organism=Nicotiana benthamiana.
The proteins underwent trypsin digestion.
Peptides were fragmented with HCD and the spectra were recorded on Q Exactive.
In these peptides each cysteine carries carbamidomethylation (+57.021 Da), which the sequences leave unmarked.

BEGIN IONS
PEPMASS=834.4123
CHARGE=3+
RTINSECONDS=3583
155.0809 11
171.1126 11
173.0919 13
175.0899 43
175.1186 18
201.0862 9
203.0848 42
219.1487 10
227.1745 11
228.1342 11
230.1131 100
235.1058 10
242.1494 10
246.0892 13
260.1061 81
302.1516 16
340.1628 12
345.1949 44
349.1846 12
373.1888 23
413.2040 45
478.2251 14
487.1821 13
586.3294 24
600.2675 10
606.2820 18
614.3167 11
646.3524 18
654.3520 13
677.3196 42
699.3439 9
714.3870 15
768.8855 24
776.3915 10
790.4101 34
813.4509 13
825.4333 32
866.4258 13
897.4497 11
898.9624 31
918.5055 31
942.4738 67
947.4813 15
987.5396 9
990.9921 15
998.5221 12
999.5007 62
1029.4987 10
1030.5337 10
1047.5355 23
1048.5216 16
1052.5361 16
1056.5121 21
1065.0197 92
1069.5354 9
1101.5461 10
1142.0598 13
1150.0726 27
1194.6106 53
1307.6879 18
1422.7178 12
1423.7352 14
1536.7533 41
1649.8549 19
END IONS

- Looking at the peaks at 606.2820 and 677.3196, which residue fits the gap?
  gap=71.0376; residue=alanine (A); residue mass=71.0371

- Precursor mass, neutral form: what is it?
  Neutral mass: 2500.215 Da; formula: (m/z − 1.00728) × 3.

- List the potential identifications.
  AMGIMNSFINDIFEKLAQESSR - confident

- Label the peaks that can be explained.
  175.1186	y1
349.1846	y3
478.2251	y4
606.2820	y5
677.3196	y6
790.4101	y7
918.5055	y8
1047.5355	y9
1194.6106	y10
1307.6879	y11
654.3520	y11 2+
1422.7178	y12
1536.7533	y13
768.8855	y13 2+
1649.8549	y14
825.4333	y14 2+
898.9624	y15 2+
942.4738	y16 2+
999.5007	y17 2+
1065.0197	y18 2+
1150.0726	y20 2+
203.0848	b2
260.1061	b3
373.1888	b4
990.9921	y17-NH3 2+
1056.5121	y18-NH3 2+
600.2675	b6-H2O
175.0899	a2
345.1949	a4
171.1126	int. GI
228.1342	int. IN
235.1058	int. SF
246.0892	int. MN
302.1516	int. MGI

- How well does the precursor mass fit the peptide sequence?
  The mass error is +2.4 ppm, as the calculated m/z is 834.4103.